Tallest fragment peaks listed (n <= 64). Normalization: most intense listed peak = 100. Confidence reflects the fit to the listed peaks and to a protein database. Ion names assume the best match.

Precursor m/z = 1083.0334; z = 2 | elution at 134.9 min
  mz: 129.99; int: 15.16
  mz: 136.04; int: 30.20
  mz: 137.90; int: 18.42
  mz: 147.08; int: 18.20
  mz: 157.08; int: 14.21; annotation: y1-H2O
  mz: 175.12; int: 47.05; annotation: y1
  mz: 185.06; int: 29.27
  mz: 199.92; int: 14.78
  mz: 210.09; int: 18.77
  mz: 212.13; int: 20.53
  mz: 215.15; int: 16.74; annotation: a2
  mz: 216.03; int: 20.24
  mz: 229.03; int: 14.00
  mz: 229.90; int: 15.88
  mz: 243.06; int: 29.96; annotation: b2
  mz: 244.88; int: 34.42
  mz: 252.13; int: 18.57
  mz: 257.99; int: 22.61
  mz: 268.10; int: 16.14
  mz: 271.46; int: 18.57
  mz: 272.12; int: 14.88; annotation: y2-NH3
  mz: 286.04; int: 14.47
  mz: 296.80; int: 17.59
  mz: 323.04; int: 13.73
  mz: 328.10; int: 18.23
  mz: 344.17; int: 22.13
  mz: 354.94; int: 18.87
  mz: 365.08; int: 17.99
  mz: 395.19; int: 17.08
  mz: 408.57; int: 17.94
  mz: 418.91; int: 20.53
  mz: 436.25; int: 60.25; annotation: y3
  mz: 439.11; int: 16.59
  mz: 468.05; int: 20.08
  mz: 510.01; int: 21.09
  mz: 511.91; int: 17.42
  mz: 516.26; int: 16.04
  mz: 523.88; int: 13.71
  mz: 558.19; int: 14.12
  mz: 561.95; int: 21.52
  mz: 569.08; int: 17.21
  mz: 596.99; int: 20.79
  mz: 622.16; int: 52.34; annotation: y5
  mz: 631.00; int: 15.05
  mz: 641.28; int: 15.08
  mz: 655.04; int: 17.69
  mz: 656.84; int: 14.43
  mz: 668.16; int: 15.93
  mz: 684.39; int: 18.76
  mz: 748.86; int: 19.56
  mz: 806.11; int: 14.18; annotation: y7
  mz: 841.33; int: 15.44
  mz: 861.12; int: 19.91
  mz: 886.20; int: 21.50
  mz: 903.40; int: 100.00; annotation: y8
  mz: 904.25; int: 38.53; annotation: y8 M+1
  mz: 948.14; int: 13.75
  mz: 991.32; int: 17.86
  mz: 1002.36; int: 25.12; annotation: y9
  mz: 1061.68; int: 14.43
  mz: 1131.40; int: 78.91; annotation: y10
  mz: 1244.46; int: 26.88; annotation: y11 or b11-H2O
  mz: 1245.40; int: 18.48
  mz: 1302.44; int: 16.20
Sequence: LEM(+15.99)PSSLM(+15.99)LEVPALADFNR
How sure: very high
Formula: C94H153N23O31S2 | Protein match: Dystrophin (DMD, P11532) | Residues: 2459-2477 | Measured neutral mass: 2164.052 Da | Order not shown by the fragments: L1-E2, M3-L9, A13-L14, A15-D16, F17-N18

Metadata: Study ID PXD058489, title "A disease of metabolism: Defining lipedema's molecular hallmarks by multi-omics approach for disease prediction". Organism of origin: Homo sapiens. The sample: run type: fraction series; material: subcutaneous adipose tissue; fraction: gel slice 1. The digest was prepared with trypsin. Recorded on Orbitrap Fusion Lumos. Fragments were measured at unit resolution, so match them within 0.5 m/z.